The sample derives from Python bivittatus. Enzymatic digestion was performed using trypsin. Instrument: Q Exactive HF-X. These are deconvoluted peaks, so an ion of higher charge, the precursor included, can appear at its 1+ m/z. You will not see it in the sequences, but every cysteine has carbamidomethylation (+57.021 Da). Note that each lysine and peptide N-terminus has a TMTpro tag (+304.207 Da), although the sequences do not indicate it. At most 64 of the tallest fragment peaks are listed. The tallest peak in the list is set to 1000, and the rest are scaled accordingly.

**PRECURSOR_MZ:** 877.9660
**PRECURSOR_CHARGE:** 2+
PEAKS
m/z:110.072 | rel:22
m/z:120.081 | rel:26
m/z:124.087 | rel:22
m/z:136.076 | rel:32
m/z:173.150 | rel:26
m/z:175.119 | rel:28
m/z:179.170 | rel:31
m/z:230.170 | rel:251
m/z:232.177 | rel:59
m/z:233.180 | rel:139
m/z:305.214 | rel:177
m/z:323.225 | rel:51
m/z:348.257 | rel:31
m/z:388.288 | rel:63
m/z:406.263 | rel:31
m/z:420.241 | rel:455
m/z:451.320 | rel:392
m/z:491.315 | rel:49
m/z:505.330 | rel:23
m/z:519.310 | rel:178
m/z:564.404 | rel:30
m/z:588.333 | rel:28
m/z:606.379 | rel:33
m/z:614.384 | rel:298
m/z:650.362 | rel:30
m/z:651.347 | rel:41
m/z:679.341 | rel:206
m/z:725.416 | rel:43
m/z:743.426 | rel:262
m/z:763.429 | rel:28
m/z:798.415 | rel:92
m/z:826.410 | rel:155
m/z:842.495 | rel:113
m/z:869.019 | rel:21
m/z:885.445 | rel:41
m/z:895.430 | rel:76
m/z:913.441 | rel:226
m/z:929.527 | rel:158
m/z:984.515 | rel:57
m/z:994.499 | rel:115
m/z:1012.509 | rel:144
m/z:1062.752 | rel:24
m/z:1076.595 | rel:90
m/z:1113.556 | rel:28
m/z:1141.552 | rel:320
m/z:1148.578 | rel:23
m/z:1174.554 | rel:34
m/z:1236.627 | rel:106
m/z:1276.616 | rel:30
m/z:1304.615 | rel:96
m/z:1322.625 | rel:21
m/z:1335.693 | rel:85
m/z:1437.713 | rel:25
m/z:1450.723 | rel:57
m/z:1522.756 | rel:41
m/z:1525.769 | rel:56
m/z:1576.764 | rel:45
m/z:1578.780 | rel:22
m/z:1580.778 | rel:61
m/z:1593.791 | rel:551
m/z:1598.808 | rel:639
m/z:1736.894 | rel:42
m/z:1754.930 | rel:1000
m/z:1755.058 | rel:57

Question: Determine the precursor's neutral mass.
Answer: (m/z − 1.00728) × 2 = 1753.917 Da.

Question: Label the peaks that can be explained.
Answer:
| m/z | ion |
|---|---|
| 451.320 | y1 +K |
| 614.384 | y2 +Y |
| 743.426 | y3 +E |
| 842.495 | y4 +V |
| 929.527 | y5 +S |
| 1076.595 | y6 +F |
| 1236.627 | y7 +C |
| 1335.693 | y8 +V |
| 420.241 | b1 +D |
| 519.310 | b2 +V |
| 679.341 | b3 +C |
| 826.410 | b4 +F |
| 913.441 | b5 +S |
| 1012.509 | b6 +V |
| 1141.552 | b7 +E |
| 1304.615 | b8 +Y |
| 725.416 | y3-18 |
| 895.430 | b5-18 |
| 994.499 | b6-18 |
| 491.315 | a2 |
| 651.347 | a3 |
| 798.415 | a4 |
| 885.445 | a5 |
| 984.515 | a6 |
| 1113.556 | a7 |
| 1276.616 | a8 |
| 1754.930 | precursor |
| 120.081 | imm. F |
| 136.076 | imm. Y |
| 305.214 | whole tag |

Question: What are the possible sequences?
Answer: DVCFSVEYK (confidence 0.99)

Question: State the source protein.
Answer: Staphylococcal nuclease domain-containing protein 1-like (LOC103052707, A0A9F2WGU7), residues 85 to 93.

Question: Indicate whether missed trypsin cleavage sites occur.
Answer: None present.